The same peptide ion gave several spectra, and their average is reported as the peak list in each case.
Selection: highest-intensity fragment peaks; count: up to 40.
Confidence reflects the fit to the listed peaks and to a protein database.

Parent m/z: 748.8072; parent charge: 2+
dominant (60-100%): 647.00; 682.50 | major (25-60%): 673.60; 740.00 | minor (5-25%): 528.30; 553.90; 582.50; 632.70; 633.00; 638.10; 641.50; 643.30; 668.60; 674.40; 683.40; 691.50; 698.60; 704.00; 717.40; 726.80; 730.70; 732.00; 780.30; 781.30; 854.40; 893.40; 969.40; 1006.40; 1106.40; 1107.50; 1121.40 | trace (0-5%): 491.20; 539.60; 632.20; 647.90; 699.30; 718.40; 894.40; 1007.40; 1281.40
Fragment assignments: 682.50 b12^2+ | 647.00 b11^2+ | 740.00 precursor-H2O^2+ | 780.30 y7 | 641.50 y11^2+ | 1106.40 b9 | 893.40 y8 | 643.30 y6 | 1006.40 y9 | 854.40 b7 | 969.40 b8 | 528.30 y5 | 1121.40 y10 | 1107.50 b9 isotope | 717.40 b6 | 781.30 y7 isotope | 1281.40 y11 | 491.20 b4 | 894.40 y8 isotope | 1007.40 y9 isotope | 699.30 b6-H2O
Sequence: TNC[Carbamidomethyl]DLLHDHGEAD
Probability correct: 99%
Other contenders: none in contention
Elemental formula: C59H89N19O25S | Calculated monoisotopic mass: 1495.5998 Da | Intensity explained: 69% | Protein match: Albumin (ALB, P19121)

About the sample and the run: Source organism: Gallus gallus. Note that fragmentation was by CID. Fragment tolerance: 0.5 m/z.